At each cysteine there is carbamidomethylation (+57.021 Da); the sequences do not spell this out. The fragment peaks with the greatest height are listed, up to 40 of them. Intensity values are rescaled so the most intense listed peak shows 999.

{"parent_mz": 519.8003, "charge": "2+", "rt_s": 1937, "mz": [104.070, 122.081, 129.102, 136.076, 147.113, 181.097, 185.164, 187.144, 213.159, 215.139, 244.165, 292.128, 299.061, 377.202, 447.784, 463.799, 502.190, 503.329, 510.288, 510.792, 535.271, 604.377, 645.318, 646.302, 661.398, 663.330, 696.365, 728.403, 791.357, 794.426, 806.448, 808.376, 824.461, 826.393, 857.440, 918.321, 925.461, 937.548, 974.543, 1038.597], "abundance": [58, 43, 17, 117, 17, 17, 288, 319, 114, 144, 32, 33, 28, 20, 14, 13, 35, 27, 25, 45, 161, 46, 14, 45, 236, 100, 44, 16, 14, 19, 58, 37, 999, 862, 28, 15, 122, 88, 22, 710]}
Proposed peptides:
1. TLYGTSIRK (confidence 99%)
Elemental formula: C46H79N13O14; Calculated mass: 1037.5869 Da; Precursor error: -0.9 ppm; Intensity explained: 56%; Bond coverage: 6 of 8; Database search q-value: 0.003; Observed mass: 1037.586 Da; Order taken from the database: S6-R8
Identified fragments:
147.113,y1 +K
503.329,y4 +SIR
604.377,y5 +T
661.398,y6 +G
824.461,y7 +Y
937.548,y8 +L
215.139,b2 +TL
129.102,y1-18
806.448,y7-18
187.144,a2
510.792,precursor-18^2
1038.597,precursor
136.076,immonium Y

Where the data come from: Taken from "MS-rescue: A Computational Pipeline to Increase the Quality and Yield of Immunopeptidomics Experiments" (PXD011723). Sample origin: Homo sapiens. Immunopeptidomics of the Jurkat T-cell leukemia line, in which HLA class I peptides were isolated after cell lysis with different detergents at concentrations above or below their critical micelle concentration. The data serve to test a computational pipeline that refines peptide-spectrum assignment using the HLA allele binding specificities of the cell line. Peptides analyzed as is, no protease digest. Data acquired on Orbitrap Fusion Lumos.